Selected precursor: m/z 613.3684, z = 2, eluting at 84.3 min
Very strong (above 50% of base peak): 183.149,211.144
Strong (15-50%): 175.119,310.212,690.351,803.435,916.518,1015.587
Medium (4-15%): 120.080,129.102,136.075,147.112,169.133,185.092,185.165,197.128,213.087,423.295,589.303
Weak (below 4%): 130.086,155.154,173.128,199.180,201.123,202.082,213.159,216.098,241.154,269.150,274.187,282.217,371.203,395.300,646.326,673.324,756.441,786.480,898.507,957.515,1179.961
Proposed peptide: [Delta:H(2)C(2)]-LAVLITNSNVR
Reliability: high, 85%
Monoisotopic mass: 1224.7190 Da | Cleavages seen: 7 of 10 | Precursor neutral mass: 1224.722 Da | Order not fixed by the main ion series: L1-A2, N7-N9
Ion assignments:
175.119	y1
274.187	y2
589.303	y5
690.351	y6
803.435	y7
916.518	y8
1015.587	y9
211.144	b2
310.212	b3
423.295	b4
371.203	y3-NH3
673.324	y6-NH3
898.507	y8-H2O
183.149	a2
282.217	a3
395.300	a4
185.165	int. VL-CO
202.082	int. NS
213.159	int. VL
216.098	int. TN

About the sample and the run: The sample analysed here came from Homo sapiens. Sample conditions: strain: OCI-AML5; material: cells. The peptides result from digestion with trypsin. Run on Q Exactive HF, fragmented with HCD.